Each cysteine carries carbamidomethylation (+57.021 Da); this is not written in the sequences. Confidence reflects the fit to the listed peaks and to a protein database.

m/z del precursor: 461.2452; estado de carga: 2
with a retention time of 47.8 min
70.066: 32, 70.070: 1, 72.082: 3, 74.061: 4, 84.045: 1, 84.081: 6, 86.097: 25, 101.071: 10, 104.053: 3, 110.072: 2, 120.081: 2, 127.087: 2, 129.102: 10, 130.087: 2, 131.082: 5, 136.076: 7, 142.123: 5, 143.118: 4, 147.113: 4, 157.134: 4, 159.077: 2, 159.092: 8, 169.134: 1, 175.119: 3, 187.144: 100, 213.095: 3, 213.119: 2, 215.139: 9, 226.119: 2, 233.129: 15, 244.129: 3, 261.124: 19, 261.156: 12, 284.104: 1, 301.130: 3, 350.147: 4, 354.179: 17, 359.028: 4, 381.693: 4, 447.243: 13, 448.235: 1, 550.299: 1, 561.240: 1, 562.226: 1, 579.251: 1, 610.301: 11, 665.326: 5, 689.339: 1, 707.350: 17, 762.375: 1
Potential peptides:
- TIPYWNK	0.99
Modified residues: none
Formula: C45H64N10O11
Theoretical neutral mass: 920.4756 Da
Precursor error: +0.3 ppm
Intensity explained: 81%
Observed mass: 920.476 Da
Stretches of unproven order: T1-I2
Interpreted peaks: 70.066 is Imm-P, 74.061 is a(1), 84.081 is Imm-K-NH3, 86.097 is Imm-L/I, 129.102 is y(1)-H2O, 130.087 is y(1)-NH3, 136.076 is Imm-Y, 147.113 is y(1), 159.092 is Imm-W, 187.144 is a(2), 215.139 is b(2), 233.129 is int PY-CO, 244.129 is y(2)-NH3, 261.124 is int PY, 261.156 is y(2), 301.130 is int WN, 350.147 is int YW, 354.179 is y(5)++, 447.243 is y(3), 610.301 is y(4), 707.350 is y(5)

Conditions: This one is from Dreissena polymorpha. Proteins were digested with trypsin. The instrument in this experiment was Q Exactive HF.